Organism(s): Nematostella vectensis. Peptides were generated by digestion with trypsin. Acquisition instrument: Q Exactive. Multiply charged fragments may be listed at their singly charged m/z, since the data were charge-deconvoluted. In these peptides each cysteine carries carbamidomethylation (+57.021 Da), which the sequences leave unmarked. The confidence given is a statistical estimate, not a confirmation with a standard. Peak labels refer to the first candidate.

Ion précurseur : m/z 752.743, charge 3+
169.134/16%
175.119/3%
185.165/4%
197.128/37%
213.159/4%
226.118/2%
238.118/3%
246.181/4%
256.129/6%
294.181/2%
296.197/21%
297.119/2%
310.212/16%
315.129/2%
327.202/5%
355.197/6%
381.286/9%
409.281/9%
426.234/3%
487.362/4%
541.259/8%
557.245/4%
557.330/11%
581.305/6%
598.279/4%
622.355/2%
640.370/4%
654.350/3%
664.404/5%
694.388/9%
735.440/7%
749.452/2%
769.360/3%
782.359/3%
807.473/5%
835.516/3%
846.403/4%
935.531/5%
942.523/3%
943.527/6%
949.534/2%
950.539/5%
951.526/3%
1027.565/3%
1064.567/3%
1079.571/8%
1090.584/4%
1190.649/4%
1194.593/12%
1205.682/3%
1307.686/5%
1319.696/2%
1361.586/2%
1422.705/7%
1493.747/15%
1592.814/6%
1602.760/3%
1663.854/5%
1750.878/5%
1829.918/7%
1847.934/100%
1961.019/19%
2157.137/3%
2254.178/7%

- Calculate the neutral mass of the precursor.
  2255.207 Da. Working: subtract the proton mass 1.00728 from the m/z, then multiply by 3.

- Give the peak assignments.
  y2 = 246.181, y4 = 487.362, y6 = 749.452, y8 = 950.539, y9 = 1079.571, y10 = 1194.593, y11 = 1307.686, y11++ = 654.350, y12 = 1422.705, y13 = 1493.747, y14 = 1592.814, y15 = 1663.854, y16 = 1750.878, y17 = 1847.934, y18 = 1961.019, y20 = 2157.137, b2 = 197.128, b3 = 296.197, b4 = 409.281, b7 = 664.404, b10 = 949.534, y17-H2O = 1829.918, a2 = 169.134, a4 = 381.286, VI-CO internal = 185.165, VI internal = 213.159, PSA-H2O internal = 238.118, PSA internal = 256.129, PVI internal = 310.212, PSAV internal = 355.197, PSAVA internal = 426.234, PSAVAD internal = 541.259

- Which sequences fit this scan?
  1. VPVIPSAVADLDESNFDKIVK (99%)